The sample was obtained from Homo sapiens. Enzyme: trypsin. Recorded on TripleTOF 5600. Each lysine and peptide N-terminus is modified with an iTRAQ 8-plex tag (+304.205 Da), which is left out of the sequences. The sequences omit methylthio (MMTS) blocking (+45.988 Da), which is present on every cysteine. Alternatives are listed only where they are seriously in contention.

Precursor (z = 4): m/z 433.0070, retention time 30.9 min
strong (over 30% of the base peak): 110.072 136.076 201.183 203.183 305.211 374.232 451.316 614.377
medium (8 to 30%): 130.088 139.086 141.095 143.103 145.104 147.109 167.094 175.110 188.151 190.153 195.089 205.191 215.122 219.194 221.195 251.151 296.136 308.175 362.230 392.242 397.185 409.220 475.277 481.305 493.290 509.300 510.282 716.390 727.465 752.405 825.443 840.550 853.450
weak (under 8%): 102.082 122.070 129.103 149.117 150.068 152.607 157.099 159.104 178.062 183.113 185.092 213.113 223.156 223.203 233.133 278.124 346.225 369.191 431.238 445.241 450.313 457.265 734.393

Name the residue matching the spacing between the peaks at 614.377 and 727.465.
It works out to 113.088, which fits leucine or isoleucine (L/I) (residue mass 113.084).

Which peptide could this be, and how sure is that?
STTTGHLIYK
Est. probability: 99%

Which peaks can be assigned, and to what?
imm(H): 110.072
imm(Y): 136.076
int. TGH-18: 278.124
int. TGH: 296.136
tag ion: 305.211
b1: 392.242
int. TGHL: 409.220
b6^2+: 445.241
y1: 451.316
b2-18: 475.277
b2: 493.290
y6-17^2+: 509.300
y2: 614.377
y3: 727.465
b5-18: 734.393
b5: 752.405
y4: 840.550

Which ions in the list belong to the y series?
y1, y2, y3 and y4.

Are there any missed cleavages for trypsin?
Count: 0.

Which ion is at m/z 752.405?
m/z 752.405 represents b5, namely the first 5 residues (STTTG), charge 1+.

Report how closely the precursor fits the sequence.
Theory gives m/z 433.0081; the error is then -2.5 ppm.